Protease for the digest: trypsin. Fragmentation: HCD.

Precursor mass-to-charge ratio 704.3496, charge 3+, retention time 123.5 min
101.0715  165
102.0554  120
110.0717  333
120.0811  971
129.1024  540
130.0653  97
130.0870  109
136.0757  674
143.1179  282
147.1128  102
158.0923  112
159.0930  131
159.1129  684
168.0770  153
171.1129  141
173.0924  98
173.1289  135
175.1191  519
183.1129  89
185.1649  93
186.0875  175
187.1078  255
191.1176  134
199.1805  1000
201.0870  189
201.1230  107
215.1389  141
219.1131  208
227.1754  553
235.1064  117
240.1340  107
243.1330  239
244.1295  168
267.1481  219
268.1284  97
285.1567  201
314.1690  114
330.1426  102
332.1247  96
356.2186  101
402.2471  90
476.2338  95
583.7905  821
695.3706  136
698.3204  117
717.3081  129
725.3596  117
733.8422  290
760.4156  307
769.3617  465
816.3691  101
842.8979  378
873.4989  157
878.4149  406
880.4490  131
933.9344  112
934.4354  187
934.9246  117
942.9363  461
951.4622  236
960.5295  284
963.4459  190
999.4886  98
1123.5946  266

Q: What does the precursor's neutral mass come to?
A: A neutral mass of 2110.027 Da follows from (m/z − 1.00728) × 3.

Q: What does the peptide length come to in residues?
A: It has 18 residues.

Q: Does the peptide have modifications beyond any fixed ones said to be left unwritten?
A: Yes. The peptide carries the following: carbamidomethylation on C16.

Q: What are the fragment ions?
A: 175.12 [y1], 583.79 [y9++], 698.32 [y11++], 733.84 [y12++], 769.36 [y13++], 842.90 [y14++], 878.41 [y15++], 942.94 [y16++], 227.18 [b2], 356.22 [b3], 158.09 [y1-NH3], 717.31 [y5-NH3], 963.45 [y7-NH3], 933.93 [y16-H2O++], 199.18 [a2], 159.11 [SV-CO internal], 173.09 [EA-CO internal], 186.09 [AN internal], 187.11 [SV internal], 191.12 [AF-CO internal], 201.09 [EA internal], 215.14 [LE-CO internal], 219.11 [AF internal], 243.13 [LE internal], 314.17 [LEA internal], 102.06 [Imm-E], 120.08 [Imm-F], 934.44 [y16-H2O++ 13C]

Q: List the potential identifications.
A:
#1 ILEAFAANDSVFVENC[Carbamidomethyl]RR | secure, 99%

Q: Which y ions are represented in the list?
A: y1, y9, y11, y12, y13, y14, y15 and y16.